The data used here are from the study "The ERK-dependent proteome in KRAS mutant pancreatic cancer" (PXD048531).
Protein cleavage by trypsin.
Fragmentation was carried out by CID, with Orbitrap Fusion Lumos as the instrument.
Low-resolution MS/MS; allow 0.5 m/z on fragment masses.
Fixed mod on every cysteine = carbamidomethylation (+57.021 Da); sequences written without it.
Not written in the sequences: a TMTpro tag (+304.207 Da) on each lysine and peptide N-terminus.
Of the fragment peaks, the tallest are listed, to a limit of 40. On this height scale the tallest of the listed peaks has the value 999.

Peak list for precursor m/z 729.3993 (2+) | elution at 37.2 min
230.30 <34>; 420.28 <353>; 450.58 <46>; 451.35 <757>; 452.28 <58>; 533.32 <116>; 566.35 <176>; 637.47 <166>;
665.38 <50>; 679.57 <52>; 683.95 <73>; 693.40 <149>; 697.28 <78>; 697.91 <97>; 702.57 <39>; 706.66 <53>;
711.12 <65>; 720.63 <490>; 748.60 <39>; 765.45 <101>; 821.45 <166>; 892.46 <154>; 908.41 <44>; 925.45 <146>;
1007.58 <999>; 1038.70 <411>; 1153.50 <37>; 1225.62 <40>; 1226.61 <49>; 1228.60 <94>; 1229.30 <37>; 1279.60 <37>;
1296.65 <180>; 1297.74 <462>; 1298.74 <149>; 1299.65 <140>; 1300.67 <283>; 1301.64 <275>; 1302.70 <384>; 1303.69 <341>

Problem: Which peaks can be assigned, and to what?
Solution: 451.35 [y1], 566.35 [y2], 637.47 [y3], 765.45 [y4], 925.45 [y5], 1038.70 [y6], 420.28 [b1], 533.32 [b2], 693.40 [b3], 821.45 [b4], 892.46 [b5], 1007.58 [b6], 748.60 [y4-NH3], 908.41 [y5-NH3], 665.38 [a3], 720.63 [p-H2O 2+], 452.28 [y1 isotope]

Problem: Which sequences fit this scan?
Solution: DLCQADK
Conf.: 0.99
Other candidates: n/a

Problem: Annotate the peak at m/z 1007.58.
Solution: What appears at m/z 1007.58 is b6, namely the first 6 residues (DLCQAD), charge 1+.